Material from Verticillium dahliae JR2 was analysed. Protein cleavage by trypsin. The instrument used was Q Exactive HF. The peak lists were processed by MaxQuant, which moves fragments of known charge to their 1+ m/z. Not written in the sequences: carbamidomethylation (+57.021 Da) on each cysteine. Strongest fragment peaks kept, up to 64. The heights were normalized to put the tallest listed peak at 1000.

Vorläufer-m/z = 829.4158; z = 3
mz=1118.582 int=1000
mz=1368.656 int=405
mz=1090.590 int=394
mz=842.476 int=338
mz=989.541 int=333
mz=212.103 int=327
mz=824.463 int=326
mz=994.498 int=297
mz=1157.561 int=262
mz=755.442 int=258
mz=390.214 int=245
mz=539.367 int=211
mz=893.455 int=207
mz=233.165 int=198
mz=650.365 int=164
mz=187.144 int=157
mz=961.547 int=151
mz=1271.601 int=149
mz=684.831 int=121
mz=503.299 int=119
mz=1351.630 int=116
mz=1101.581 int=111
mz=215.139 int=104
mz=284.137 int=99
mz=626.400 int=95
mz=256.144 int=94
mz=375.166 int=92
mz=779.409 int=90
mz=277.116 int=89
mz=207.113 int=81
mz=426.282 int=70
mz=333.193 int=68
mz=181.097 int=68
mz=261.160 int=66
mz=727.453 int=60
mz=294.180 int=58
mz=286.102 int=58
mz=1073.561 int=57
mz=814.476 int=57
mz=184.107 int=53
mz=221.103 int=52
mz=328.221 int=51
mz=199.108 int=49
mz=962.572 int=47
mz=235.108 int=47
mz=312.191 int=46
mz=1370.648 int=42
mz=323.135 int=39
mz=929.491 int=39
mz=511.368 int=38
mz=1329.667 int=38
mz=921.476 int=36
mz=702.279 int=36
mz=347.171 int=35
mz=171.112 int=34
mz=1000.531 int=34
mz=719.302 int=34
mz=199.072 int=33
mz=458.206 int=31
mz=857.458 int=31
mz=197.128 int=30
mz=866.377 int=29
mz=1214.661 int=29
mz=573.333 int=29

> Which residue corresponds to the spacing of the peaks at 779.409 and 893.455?
The observed gap, 114.046, agrees with the residue mass of asparagine (N), 114.043.

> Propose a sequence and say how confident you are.
RLGVLSESFEPNYTNEFLGWK (0.99)

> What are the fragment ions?
333.193 -> y2 +WK, 390.214 -> y3 +G, 503.299 -> y4 +L, 650.365 -> y5 +F, 779.409 -> y6 +E, 893.455 -> y7 +N, 994.498 -> y8 +T, 1157.561 -> y9 +Y, 1271.601 -> y10 +N, 1368.656 -> y11 +P, 684.831 -> y11++, 426.282 -> b4, 539.367 -> b5 +L, 626.400 -> b6 +S, 755.442 -> b7 +E, 842.476 -> b8 +S, 989.541 -> b9 +F, 1118.582 -> b10 +E, 1351.630 -> y11-NH3, 824.463 -> b8-H2O, 511.368 -> a5, 814.476 -> a8, 961.547 -> a9, 1090.590 -> a10, 171.112 -> int. LG, 184.107 -> int. PN-CO, 207.113 -> int. SF-CO, 212.103 -> int. PN, 233.165 -> int. FL-CO, 235.108 -> int. SF, 261.160 -> int. FL, 277.116 -> int. FE, 375.166 -> int. PNY, 719.302 -> int. PNYTNE

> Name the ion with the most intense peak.
The annotation at m/z 1118.582 is b10, which stands for the first 10 residues (RLGVLSESFE), charge 1+.

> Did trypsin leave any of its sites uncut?
Yes, 1: after R1.